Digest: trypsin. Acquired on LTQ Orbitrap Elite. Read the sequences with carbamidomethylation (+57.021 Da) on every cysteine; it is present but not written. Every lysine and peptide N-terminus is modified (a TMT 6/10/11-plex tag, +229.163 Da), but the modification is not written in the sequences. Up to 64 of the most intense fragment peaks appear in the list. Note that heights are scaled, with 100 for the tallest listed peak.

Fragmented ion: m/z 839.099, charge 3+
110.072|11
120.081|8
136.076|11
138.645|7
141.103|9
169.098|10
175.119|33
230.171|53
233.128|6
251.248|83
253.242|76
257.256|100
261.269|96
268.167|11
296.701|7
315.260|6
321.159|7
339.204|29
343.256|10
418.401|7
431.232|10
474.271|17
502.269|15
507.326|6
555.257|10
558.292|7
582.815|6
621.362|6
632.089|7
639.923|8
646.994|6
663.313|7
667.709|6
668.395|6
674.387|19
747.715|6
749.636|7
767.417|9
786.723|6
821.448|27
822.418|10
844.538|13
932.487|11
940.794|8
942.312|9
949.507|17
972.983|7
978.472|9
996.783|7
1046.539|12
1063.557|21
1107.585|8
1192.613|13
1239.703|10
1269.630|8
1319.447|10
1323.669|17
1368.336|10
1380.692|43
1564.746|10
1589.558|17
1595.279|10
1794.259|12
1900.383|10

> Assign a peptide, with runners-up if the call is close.
KQECMGPYNQFSLLGER (99%)

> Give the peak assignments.
| m/z | ion |
|---|---|
| 175.12 | y1 +R |
| 474.27 | y4 +LGE |
| 674.39 | y6 +SL |
| 821.45 | y7 +F |
| 949.51 | y8 +Q |
| 1063.56 | y9 +N |
| 1323.67 | y11 +PY |
| 1380.69 | y12 +G |
| 844.54 | b3 +KQE |
| 1192.61 | b6 +CMG |
| 932.49 | y8-NH3 |
| 1046.54 | y9-NH3 |
| 120.08 | immonium F |
| 136.08 | immonium Y |
| 230.17 | tag ion |

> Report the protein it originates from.
BEACH-type PH domain-containing protein (MGAL_10B016791, A0A8B6HF22), residues 733 to 749.

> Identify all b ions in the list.
b3 and b6.